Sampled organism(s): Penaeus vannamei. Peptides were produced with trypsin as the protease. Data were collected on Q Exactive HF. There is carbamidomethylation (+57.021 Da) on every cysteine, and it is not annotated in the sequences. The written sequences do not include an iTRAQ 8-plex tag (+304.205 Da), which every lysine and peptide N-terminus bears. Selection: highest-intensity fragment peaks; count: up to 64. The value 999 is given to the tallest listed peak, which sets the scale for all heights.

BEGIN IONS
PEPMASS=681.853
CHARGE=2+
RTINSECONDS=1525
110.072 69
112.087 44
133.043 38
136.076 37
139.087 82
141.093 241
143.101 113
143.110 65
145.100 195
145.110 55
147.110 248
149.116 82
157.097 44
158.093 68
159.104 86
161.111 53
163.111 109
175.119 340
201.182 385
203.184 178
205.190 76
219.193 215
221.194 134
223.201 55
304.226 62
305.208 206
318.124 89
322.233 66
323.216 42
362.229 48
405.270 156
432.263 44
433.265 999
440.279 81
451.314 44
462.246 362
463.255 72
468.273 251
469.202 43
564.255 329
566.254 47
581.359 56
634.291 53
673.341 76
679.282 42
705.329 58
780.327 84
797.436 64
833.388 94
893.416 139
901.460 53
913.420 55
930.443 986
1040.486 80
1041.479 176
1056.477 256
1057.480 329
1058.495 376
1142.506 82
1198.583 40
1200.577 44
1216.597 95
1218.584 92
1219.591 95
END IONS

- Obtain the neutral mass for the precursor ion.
  (m/z − 1.00728) × 2 = 1361.691 Da.

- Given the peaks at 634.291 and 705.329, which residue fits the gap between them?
  Between the peaks lies a gap of 71.038, matching alanine (A), for which the residue mass is 71.037.

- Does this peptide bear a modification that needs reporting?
  None to report.

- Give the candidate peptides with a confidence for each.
  QPGAAGDWTR [confident]

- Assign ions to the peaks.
  175.119: y1, 462.246: y3, 634.291: y5, 705.329: y6, 833.388: y8, 930.443: y9, 433.265: b1, 901.460: b7, 158.093: y1-NH3, 913.420: y9-NH3, 405.270: a1, 673.341: precursor-NH3++, 469.202: int. PGAAGD, 112.087: immonium R-NH3

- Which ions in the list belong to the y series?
  y1, y3, y5, y6, y8 and y9.

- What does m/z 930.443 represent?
  m/z 930.443 is y9: the last 9 residues (PGAAGDWTR), charge 1+.